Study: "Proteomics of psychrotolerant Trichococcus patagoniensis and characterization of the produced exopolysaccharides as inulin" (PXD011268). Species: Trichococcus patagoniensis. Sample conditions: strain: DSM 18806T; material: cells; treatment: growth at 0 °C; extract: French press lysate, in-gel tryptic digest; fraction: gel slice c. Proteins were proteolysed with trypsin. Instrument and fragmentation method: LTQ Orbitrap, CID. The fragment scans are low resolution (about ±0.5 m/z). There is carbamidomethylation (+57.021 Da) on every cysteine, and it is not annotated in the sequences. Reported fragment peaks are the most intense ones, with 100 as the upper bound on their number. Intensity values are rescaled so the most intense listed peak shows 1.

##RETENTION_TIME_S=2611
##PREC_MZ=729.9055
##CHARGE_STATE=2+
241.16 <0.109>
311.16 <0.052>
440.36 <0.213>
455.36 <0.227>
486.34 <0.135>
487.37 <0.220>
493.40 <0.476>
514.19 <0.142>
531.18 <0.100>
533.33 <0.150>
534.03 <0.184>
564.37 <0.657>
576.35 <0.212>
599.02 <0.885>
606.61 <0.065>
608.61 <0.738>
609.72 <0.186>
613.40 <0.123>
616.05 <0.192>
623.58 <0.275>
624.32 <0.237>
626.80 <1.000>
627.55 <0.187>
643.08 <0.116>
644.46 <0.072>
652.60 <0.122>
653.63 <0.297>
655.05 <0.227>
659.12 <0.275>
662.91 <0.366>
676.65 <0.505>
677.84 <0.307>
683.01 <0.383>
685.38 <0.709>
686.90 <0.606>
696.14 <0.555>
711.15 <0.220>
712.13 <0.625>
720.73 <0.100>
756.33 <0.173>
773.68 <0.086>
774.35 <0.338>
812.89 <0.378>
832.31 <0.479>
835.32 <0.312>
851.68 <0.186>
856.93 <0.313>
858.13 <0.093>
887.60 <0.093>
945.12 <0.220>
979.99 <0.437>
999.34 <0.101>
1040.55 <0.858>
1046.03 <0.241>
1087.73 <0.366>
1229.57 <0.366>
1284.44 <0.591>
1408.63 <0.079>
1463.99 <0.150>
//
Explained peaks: 486.34 -> a5, 514.19 -> b5, 531.18 -> y4, 606.61 -> y11-H2O^2+, 616.05 -> y11^2+, 685.38 -> y6, 720.73 -> p-H2O^2+, 756.33 -> b7-H2O, 774.35 -> b7, 832.31 -> y7, 1284.44 -> b12
Rank 1: DIALTLFPGQEVR
Match probability: 99%
Alternative assignments: -
Modified residues: none
Molecular formula: C66H107N17O20
Calculated mass: 1457.7878 Da
Precursor mass error: +5.9 ppm
Bonds covered: 6 of 12
Organism: Trichococcus patagoniensis
Neutral mass: 1457.796 Da
Order not shown by the fragments: D1-I2, A3-T5, P8-G9, Q10-V12